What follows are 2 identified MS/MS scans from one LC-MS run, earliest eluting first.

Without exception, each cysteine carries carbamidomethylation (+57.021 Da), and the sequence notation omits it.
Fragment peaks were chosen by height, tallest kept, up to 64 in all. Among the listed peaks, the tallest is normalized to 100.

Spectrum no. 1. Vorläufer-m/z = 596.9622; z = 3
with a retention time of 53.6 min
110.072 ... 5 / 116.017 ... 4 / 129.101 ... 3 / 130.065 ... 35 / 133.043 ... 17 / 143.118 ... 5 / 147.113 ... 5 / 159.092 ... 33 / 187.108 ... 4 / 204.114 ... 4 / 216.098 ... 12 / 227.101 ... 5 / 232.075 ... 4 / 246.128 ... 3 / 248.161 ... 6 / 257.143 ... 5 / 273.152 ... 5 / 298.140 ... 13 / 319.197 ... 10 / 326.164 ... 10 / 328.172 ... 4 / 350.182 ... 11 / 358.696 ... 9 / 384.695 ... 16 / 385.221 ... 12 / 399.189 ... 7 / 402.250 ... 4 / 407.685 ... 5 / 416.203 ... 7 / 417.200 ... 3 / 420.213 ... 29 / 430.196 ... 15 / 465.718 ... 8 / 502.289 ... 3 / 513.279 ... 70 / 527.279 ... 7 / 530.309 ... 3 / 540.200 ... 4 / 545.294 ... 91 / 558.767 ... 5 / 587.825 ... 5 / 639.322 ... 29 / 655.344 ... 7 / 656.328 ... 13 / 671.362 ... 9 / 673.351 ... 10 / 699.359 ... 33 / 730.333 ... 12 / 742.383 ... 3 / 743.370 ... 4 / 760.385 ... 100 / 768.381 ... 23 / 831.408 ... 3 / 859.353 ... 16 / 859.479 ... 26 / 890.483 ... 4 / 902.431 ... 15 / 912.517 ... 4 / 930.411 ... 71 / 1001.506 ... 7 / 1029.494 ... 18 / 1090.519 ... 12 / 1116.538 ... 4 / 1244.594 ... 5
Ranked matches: {"(ac)-RSVQWCAVSQPEATK": "very strong"}
Matched intensity: 61%
Identified fragments:
  129.101 y1-H2O
  133.043 immonium C(cam)
  147.113 y1
  159.092 immonium W
  187.108 internal SV
  216.098 internal SQ
  227.101 internal PE
  232.075 internal CA
  248.161 y2
  257.143 b4++
  273.152 y5++
  298.140 internal PEA
  319.197 y3
  328.172 y6-H2O++
  350.182 b5++
  385.221 b3
  399.189 internal PEAT
  430.196 b6++
  465.718 b7++
  513.279 b4
  527.279 y5-H2O
  545.294 y5
  558.767 b9++
  655.344 y6-H2O
  656.328 y6-NH3
  671.362 a5
  673.351 y6
  699.359 b5
  742.383 y7-H2O
  760.385 y7
  1001.506 a8
  1029.494 b8
  1090.519 y10
  1116.538 b9
  1244.594 b10

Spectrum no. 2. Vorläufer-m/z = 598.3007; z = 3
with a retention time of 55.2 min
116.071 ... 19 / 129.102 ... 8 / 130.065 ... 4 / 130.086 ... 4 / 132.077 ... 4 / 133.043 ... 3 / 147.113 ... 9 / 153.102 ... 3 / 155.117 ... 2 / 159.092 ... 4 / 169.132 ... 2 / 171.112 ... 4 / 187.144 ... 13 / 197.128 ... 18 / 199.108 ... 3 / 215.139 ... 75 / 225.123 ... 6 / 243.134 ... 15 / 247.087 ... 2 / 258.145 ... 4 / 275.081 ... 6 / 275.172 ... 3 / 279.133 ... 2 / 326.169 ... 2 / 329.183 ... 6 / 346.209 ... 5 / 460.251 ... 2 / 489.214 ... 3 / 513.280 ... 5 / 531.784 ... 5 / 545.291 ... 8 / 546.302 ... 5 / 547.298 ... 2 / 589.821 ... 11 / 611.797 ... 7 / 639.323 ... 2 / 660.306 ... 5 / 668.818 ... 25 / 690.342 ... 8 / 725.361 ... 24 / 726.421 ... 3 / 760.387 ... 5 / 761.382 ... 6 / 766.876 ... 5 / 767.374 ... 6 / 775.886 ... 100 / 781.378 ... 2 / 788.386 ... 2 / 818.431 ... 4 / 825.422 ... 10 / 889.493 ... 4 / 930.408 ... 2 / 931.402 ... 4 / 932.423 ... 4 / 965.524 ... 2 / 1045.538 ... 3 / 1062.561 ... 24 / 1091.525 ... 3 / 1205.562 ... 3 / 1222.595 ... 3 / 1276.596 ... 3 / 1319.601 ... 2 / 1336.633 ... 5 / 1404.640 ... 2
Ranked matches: {"(ac)-TVTINCPFKTENAQK": "very strong"}
Matched intensity: 76%
Identified fragments:
  116.071 a1
  129.102 y1-H2O
  130.086 y1-NH3
  133.043 immonium C(cam)
  147.113 y1
  215.139 a2
  225.123 b2-H2O
  243.134 b2
  247.087 internal NC-CO
  258.145 y2-NH3
  275.081 internal NC
  275.172 y2
  326.169 b3-H2O
  329.183 y3-NH3
  346.209 y3
  460.251 y4
  489.214 internal TINC
  531.784 y9++
  611.797 y10++
  660.306 y11-NH3++
  668.818 y11++
  690.342 y6
  725.361 y12++
  766.876 y13-H2O++
  767.374 y13-NH3++
  775.886 y13++
  818.431 y7
  825.422 y14++
  1045.538 y9-NH3
  1062.561 y9
  1205.562 y10-NH3
  1222.595 y10
  1319.601 y11-NH3
  1336.633 y11

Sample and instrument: Origin (species): Homo sapiens. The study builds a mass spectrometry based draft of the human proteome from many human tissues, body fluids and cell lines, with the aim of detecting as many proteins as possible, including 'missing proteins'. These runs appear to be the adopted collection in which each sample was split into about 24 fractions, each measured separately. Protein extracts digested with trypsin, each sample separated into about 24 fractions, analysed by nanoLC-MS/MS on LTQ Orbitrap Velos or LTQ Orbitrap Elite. For digestion, trypsin was used. Fragment ions were generated by HCD.